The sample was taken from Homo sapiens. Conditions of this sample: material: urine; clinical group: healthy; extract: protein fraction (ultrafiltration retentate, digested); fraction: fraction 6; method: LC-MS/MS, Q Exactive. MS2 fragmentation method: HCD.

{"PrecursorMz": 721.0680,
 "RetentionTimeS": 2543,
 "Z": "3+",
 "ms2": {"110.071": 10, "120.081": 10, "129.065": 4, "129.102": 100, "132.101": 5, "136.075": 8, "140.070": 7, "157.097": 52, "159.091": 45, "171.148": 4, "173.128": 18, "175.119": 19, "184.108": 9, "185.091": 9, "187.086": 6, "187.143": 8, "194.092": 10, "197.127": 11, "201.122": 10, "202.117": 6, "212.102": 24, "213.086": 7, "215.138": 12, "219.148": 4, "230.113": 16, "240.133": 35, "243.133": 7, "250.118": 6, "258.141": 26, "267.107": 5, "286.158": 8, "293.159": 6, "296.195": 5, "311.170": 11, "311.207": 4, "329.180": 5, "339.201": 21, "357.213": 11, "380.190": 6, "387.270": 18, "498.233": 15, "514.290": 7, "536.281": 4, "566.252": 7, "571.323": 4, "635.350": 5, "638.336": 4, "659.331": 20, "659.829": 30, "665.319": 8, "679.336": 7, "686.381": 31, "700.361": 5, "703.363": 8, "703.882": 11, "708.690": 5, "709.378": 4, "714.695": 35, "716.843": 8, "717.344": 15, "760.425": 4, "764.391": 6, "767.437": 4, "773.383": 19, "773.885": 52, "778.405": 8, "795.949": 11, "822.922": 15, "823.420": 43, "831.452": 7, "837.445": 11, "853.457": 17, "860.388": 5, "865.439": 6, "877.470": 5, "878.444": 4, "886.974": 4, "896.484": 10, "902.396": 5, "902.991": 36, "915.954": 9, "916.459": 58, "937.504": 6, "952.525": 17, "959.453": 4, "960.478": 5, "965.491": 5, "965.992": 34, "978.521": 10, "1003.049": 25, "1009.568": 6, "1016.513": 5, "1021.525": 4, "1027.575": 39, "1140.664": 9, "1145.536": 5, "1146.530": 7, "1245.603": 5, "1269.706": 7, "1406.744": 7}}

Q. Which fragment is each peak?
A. 132.101 y1 +L | 703.363 y7 | 831.452 y8 +K | 1027.575 y10 +PV | 514.290 y10++ | 1140.664 y11 +I | 1269.706 y12 +E | 635.350 y12++ | 1406.744 y13 +H | 703.882 y13++ | 760.425 y14++ +L | 795.949 y15++ +A | 853.457 y16++ +D | 902.991 y17++ +V | 952.525 y18++ +V | 1003.049 y19++ +T | 157.097 b1 +[+43.0058]-I | 258.141 b2 +T | 357.213 b3 +V | 1021.525 b9 | 243.133 y2-H2O | 1009.568 y10-H2O | 240.133 b2-H2O | 339.201 b3-H2O | 129.102 a1 | 380.190 int. LHE | 110.071 imm. H

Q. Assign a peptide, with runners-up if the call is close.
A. [+43.0058]-ITVVDALHEIPVKKGEGAEL
Assignment confidence: 99%
Runners-up: nothing close